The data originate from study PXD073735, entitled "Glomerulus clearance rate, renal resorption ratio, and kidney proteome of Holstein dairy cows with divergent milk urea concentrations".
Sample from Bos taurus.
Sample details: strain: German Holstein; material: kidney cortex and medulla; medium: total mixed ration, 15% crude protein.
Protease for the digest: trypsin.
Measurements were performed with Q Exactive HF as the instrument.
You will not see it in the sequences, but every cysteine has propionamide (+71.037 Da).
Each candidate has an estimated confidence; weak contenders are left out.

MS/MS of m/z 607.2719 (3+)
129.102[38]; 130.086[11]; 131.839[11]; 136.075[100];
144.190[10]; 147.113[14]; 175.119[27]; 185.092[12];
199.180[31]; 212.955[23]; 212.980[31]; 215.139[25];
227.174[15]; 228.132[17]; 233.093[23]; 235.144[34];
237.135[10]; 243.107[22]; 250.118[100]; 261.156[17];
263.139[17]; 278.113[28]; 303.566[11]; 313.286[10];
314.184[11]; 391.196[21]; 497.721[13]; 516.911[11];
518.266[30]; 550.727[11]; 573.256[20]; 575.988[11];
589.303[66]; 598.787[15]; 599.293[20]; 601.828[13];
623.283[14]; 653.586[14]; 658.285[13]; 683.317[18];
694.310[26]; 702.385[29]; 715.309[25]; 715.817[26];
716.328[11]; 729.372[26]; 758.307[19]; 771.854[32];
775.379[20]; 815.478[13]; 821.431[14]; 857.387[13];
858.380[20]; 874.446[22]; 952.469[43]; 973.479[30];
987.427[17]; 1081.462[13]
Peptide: NYINAYSHVM(+15.99)SEYGR [confident]
PTMs: oxidation on M10 | Formula: C79H114N22O26S | Calculated mass: 1818.7995 Da | Mass error: -3.1 ppm | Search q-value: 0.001 | From protein: Syntaxin 18 (STX18, A0AAA9SDT0) | Protein's organism: Bos taurus | Order not fixed by the main ion series: N1-Y2, A5-Y6, M10-G14
Fragment assignments: 250.118: a2, 136.075: Y immonium, 771.854: y13++, 278.113: b2, 175.119: y1, 694.310: y6-CH4SO, 715.309: y12++, 391.196: b3, 758.307: y6, 658.285: y11++, 857.387: y7, 1081.462: y9, 497.721: y8++